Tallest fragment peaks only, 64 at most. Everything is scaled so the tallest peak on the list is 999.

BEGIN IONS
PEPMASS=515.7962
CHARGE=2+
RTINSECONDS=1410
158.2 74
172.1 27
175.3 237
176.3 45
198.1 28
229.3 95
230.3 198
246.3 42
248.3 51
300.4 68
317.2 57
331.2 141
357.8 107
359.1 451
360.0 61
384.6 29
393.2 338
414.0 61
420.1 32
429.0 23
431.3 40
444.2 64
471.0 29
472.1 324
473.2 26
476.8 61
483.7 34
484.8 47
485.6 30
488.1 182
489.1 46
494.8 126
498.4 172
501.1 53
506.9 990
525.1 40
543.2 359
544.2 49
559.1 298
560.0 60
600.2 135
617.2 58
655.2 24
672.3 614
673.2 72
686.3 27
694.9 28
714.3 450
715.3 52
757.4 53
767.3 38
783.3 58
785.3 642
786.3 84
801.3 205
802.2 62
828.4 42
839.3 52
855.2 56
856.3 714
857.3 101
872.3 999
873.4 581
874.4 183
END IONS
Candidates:
1. (+229.16)-QEINAAR - 85%
Mods: a TMT 6/10/11-plex tag on the N-terminus | Mass error: +0.8 ppm | Cleavages seen: 4 of 6
Assigned peaks: [(506.9, "parent-H2O^2+"), (600.2, "b3"), (655.2, "y6-H2O"), (686.3, "a4"), (714.3, "b4"), (715.3, "b4 isotope"), (757.4, "a5"), (767.3, "b5-H2O"), (785.3, "b5"), (786.3, "b5 isotope"), (828.4, "a6"), (839.3, "b6-NH3"), (856.3, "b6"), (857.3, "b6 isotope")]

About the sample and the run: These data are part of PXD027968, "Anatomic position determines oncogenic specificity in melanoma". Biological source: Homo sapiens. Sample details: strain: WM3918; material: melanoma cells; genotype: CRKL overexpression; extract: anti-V5 immunoprecipitation; multiplexed groups: V5-tagged CRKL bait (6 replicates) and untagged CRKL control (5 replicates). Proteolytic enzyme: trypsin. Setup: Orbitrap Fusion Lumos, CID. Low-resolution MS/MS; allow 0.5 m/z on fragment masses.